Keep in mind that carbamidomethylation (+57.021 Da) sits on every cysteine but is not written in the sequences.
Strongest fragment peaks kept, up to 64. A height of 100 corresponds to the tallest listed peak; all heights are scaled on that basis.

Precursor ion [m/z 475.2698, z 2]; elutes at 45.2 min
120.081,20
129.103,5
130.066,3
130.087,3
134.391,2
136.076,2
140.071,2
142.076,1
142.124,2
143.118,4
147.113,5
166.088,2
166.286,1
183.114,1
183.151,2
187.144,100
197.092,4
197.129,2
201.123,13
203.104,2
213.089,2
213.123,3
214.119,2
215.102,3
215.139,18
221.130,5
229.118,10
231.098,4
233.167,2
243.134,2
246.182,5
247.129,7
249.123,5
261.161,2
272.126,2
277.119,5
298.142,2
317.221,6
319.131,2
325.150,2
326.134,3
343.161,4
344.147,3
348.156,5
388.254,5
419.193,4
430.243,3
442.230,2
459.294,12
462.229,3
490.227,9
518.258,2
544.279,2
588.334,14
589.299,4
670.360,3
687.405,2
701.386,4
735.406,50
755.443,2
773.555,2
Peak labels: y1 147.11; y2 246.18; y3 317.22; y4 388.25; y5 459.29; y6 588.33; y7 735.41; b2 215.14; y1-H2O 129.10; y1-NH3 130.09; b2-H2O 197.13; b5-H2O 544.28; a2 187.14; int AAA 214.12; int LF-CO 233.17; int FE-CO 249.12; int LF 261.16; int EAA 272.13; int FE 277.12; int EAAA 343.16; int FEA 348.16; int FEAA 419.19; Imm-F 120.08
Possible peptides:
1. TLFEAAAVK [0.99]
Modifications: none
Chemical formula: C44H72N10O13
Share of listed intensity explained: 70%
Backbone bonds with an ion: 7 of 8
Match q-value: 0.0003
Protein match: DNA, SC003 (AO090003000412, Q2ULH3)
Location: 181-189
Neutral mass: 948.525 Da
Stretches of unproven order: T1-L2

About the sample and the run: Species listed for the study: Lathyrus oleraceus and Aspergillus oryzae RIB40. Sample details: material: aqueous extract of colonized pea; time: 7 days; medium: whole yellow pea (solid-state fermentation). The protease used was trypsin. Which instrument? Orbitrap Exploris 480.